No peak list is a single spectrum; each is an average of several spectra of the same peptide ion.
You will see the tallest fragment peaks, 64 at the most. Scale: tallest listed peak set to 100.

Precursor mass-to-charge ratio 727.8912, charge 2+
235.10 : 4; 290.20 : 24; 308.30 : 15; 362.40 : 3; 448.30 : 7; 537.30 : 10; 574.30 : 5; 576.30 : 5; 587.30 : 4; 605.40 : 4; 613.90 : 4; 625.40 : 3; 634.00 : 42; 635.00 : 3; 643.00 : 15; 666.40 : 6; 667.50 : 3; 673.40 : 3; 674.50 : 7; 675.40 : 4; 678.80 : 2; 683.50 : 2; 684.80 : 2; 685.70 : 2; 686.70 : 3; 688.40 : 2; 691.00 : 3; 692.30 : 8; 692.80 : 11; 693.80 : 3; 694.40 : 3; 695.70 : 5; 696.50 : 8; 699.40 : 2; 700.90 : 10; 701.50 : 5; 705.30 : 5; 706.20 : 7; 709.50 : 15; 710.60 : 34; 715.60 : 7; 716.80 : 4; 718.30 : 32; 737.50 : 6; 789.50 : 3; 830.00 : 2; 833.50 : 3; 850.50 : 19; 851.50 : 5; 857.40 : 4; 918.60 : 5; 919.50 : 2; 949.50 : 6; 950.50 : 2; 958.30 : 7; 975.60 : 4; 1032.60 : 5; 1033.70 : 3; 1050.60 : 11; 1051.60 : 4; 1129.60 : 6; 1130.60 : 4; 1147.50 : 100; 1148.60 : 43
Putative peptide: GIHPTVIAESFQR
Est. probability: 0.99
Mods: none
Chemical formula: C65H103N19O19
Calculated mass: 1453.7678 Da
Intensity explained: 60%
Protein match: T-complex protein 1 subunit delta (cct4, P50999)
Protein positions: 114-126
Protein's organism: Schizosaccharomyces pombe
Assignments:
- 290.20: b3-H2O+
- 308.30: b3+
- 537.30: y4+
- 574.30: y10++
- 587.30: b6-H2O+
- 605.40: b6+
- 634.00: y11-H2O++
- 643.00: y11++
- 666.40: y5+
- 667.50: y5+ M+1
- 699.40: y12++
- 737.50: y6+
- 789.50: b8+
- 833.50: y7-NH3+
- 850.50: y7+
- 851.50: y7+ M+1
- 918.60: b9+
- 919.50: b9+ M+1
- 949.50: y8+
- 950.50: y8+ M+1
- 1032.60: y9-H2O+
- 1033.70: y9-H2O+ M+1
- 1050.60: y9+
- 1051.60: y9+ M+1
- 1129.60: y10-H2O+
- 1147.50: y10+
- 1148.60: y10+ M+1

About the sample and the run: Organism of origin: Schizosaccharomyces pombe. Fragmentation technique: CID. Low-resolution MS/MS; allow 0.5 m/z on fragment masses.